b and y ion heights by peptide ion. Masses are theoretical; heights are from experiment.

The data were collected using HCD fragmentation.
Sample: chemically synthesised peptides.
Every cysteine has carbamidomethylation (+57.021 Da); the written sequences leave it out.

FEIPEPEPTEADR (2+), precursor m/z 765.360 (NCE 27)
175.119 30 y_1
277.118 949 b_2
344.667 20 y_6^2
361.183 30 y_3
390.202 170 b_3
457.714 430 y_8^2
487.255 20 b_4
522.236 20 y_9^2
570.762 949 y_10^2
616.298 40 b_5
627.304 360 y_11^2
688.326 200 y_6
817.369 20 y_7
914.421 779 y_8
1043.464 60 y_9
1140.517 999 y_10
1253.601 30 y_11

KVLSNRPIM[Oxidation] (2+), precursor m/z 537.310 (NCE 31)
166.053 235 y_1
228.171 147 b_2
341.255 88 b_3
376.190 59 y_3
454.787 59 b_8^2
646.334 88 y_5
698.431 29 b_6
733.366 353 y_6
846.450 999 y_7
945.519 353 y_8

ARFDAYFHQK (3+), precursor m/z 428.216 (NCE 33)
147.113 50 y_1
206.619 50 y_3^2
228.146 90 b_2
245.624 30 b_4^2
275.171 120 y_2
280.153 40 y_4^2
361.685 20 y_5^2
375.214 50 b_3
412.230 250 y_3
490.241 999 b_4
559.299 210 y_4
561.278 589 b_5
722.362 40 y_5
724.341 180 b_6
871.410 80 b_7

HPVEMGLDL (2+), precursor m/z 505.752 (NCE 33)
132.102 983 y_1
235.119 555 b_2
247.129 856 y_2
334.187 79 b_3
463.230 254 b_4
594.270 174 b_5
651.292 999 b_6
764.376 349 b_7
879.403 380 b_8

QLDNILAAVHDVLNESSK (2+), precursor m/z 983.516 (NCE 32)
147.113 90 y_1
242.150 100 b_2
321.177 160 y_3
357.177 140 b_3
450.219 100 y_4
471.220 350 b_4
538.298 90 b_10^2
564.262 180 y_5
584.304 130 b_5
677.346 160 y_6
697.388 100 b_6
776.415 140 y_7
891.442 420 y_8
1028.501 999 y_9
1127.569 539 y_10
1198.606 909 y_11
1269.643 959 y_12
1382.727 939 y_13

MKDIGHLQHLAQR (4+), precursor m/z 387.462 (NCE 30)
175.119 999 y_1
303.178 320 y_2
312.682 140 y_5^2
334.858 120 y_8^3
353.865 80 y_9^3
374.215 839 y_3
429.902 140 y_11^3
433.254 200 y_7^2
458.243 100 b_12^3
472.600 140 y_12^3
487.299 919 y_4
488.254 420 b_4
501.783 180 y_8^2
530.294 340 y_9^2
586.836 140 y_10^2
624.358 360 y_5
644.349 360 y_11^2
752.416 200 y_6
865.500 140 y_7

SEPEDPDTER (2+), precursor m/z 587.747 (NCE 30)
175.119 20 y_1
217.082 90 b_2
405.209 50 y_3
479.709 999 y_8^2
617.289 350 y_5
732.316 200 y_6
861.358 100 y_7
958.411 270 y_8

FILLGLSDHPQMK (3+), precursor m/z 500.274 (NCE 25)
147.113 30 y_1
261.160 270 b_2
278.153 20 y_2
320.665 10 y_5^2
374.244 70 b_3
421.695 30 y_7^2
478.237 40 y_8^2
503.265 120 y_4
506.748 420 y_9^2
563.290 450 y_10^2
611.335 20 b_11^2
619.832 999 y_11^2
640.324 50 y_5
676.374 90 y_12^2
755.350 30 y_6
842.383 110 y_7
955.467 20 y_8
1012.488 180 y_9
1125.572 10 y_10

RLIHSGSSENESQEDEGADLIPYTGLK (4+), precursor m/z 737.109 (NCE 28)
147.113 60 y_1
251.145 10 b_7^3
260.671 10 b_4^2
317.218 30 y_3
339.695 140 y_6^2
383.277 40 b_3
396.237 30 y_7^2
418.266 80 y_4
484.251 50 b_9^2
518.910 20 b_14^3
520.335 60 b_4
541.273 80 b_10^2
581.329 30 y_5
605.794 160 b_11^2
619.273 30 b_17^3
649.310 80 b_12^2
678.382 999 y_6
713.339 80 b_13^2
777.861 140 b_14^2
791.466 280 y_7
835.374 240 b_15^2
868.423 20 y_16^2
899.896 110 b_16^2
904.550 70 y_8
928.406 160 b_17^2
963.925 30 b_18^2
1019.577 100 y_9
1021.438 529 b_19^2
1077.980 200 b_20^2
1090.614 30 y_10
1134.522 20 b_21^2
1147.636 60 y_11
1210.581 20 b_11
1297.613 10 b_12